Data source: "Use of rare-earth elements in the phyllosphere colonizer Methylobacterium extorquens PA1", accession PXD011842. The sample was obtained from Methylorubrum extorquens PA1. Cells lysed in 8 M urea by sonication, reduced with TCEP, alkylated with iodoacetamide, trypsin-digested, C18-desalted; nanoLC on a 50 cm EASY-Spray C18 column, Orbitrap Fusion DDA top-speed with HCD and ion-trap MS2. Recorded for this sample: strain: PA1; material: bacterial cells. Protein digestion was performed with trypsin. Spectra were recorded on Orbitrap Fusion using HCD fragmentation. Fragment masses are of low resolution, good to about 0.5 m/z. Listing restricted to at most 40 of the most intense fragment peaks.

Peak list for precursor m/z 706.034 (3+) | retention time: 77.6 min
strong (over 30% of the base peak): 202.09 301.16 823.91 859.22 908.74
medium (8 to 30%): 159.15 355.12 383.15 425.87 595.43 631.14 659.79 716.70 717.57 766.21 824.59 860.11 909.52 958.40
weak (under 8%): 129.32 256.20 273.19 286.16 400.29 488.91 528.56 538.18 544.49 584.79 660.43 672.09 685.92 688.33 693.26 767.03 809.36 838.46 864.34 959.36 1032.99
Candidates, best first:
  SNVVADVIEGGGQIESVMRR, fairly high, 90%
Modifications: none; Formula: C87H150N28O31S; Monoisotopic mass: 2115.0743 Da; Intensity explained: 68%; Bond coverage: 8 of 19; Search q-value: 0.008; Observed mass: 2115.080 Da
Fragment assignments: 595.43: y11²⁺, 659.79: y12²⁺, 716.70: y13²⁺, 766.21: y14²⁺, 823.91: y15²⁺, 859.22: y16²⁺, 908.74: y17²⁺, 958.40: y18²⁺, 202.09: b2, 301.16: b3, 400.29: b4, 383.15: b4-NH3, 273.19: a3